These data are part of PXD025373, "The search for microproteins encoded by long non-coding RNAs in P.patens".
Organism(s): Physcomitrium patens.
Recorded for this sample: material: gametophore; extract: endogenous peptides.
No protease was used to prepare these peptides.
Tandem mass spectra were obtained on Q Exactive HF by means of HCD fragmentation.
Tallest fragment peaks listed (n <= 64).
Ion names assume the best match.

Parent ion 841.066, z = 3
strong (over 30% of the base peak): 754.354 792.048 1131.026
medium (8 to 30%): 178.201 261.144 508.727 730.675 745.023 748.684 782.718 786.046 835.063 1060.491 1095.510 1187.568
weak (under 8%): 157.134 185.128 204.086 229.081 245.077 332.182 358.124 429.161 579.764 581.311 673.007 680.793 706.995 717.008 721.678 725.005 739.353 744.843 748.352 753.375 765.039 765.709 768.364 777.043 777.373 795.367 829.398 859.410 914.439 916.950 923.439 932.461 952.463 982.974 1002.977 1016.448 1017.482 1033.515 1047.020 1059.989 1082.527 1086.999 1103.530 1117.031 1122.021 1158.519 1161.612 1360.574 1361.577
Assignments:
- 229.081: b2
- 261.144: y2
- 332.182: y3
- 358.124: b3
- 429.161: b4
- 508.727: b9++
- 579.764: b11++
- 581.311: y11++
- 680.793: b13++
- 744.843: b14++
- 753.375: y15++
- 765.039: y22+++
- 795.367: b15++
- 835.063: parent-H2O+++
- 859.410: b16++
- 914.439: b17-H2O++
- 923.439: b17++
- 932.461: y9
- 982.974: y19++
- 1016.448: b9
- 1033.515: y10
- 1047.020: y20++
- 1059.989: b20++
- 1060.491: b20++ M+1
- 1082.527: y21++
- 1086.999: b21-NH3++
- 1095.510: b21++
- 1122.021: b22-H2O++
- 1131.026: b22++
- 1158.519: b11
- 1161.612: y11
- 1187.568: b23++
- 1360.574: b13
- 1361.577: b13 M+1
Possible peptides:
  [Acetyl]-ADEAKMRGDAASDKTKQGTDAALE: 0.99
Modifications: acetylation on the N-terminus | Share of listed intensity explained: 41% | Bond coverage: 15 of 23 | Protein match: Uncharacterized protein (LOC112284879, A9SG80) | Protein positions: 2-25 | Organism: Physcomitrium patens | Order taken from the database: A1-D2, M6-D9, S12-D13, G18-D20